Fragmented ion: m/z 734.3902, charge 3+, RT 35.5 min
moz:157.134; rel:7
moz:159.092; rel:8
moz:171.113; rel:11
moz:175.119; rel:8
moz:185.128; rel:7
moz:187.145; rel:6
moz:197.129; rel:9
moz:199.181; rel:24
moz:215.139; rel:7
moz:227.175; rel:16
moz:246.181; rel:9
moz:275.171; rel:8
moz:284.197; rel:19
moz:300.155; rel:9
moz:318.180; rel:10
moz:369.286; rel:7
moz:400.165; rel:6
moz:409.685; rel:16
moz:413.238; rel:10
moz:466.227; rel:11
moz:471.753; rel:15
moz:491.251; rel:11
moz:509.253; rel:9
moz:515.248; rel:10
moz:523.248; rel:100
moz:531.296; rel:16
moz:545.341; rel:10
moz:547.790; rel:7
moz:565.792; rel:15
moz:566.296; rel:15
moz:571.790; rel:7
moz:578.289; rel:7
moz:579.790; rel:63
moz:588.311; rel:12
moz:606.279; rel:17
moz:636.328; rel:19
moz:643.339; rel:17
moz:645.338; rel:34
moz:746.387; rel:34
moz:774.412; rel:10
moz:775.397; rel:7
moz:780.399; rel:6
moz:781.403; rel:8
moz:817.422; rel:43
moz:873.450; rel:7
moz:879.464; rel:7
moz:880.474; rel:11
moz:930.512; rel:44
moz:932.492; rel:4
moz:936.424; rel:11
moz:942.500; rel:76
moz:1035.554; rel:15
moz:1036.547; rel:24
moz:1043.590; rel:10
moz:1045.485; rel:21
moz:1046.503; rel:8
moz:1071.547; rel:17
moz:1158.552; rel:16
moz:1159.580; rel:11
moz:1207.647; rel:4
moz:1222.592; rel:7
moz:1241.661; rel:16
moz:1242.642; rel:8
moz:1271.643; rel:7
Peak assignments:
m/z 157.134: a2
m/z 185.128: b2
m/z 199.181: internal LI-CO
m/z 227.175: internal LI
m/z 246.181: y2
m/z 409.685: b7^2+
m/z 466.227: b8^2+
m/z 523.248: b9^2+
m/z 531.296: y5
m/z 578.289: a5
m/z 579.790: b10^2+
m/z 588.311: y6
m/z 606.279: b5
m/z 636.328: b11^2+
m/z 645.338: y7
m/z 746.387: y8
m/z 817.422: y9
m/z 930.512: y10
m/z 1043.590: y11
m/z 1045.485: b9
m/z 1271.643: b11
What it could be: {"ALM(ox)HHPDINLILATGGPGMVK": 0.70, "ALMH(ox)HPDINLILATGGPGMVK": 0.15, "ALMHH(ox)PDINLILATGGPGMVK": 0.15}
The peaks do not settle the modification site.
Precursor neutral mass: 2200.149 Da

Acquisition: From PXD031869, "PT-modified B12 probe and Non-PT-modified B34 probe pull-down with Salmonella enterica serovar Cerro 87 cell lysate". Sampled organism(s): Salmonella enterica subsp. enterica serovar Cerro. Sample conditions: strain: Cerro 87; material: cell lysate pull-down; medium: LB; treatment: PT-modified DNA probe B12 pull-down. The proteins had been digested by trypsin. Spectra from Q Exactive.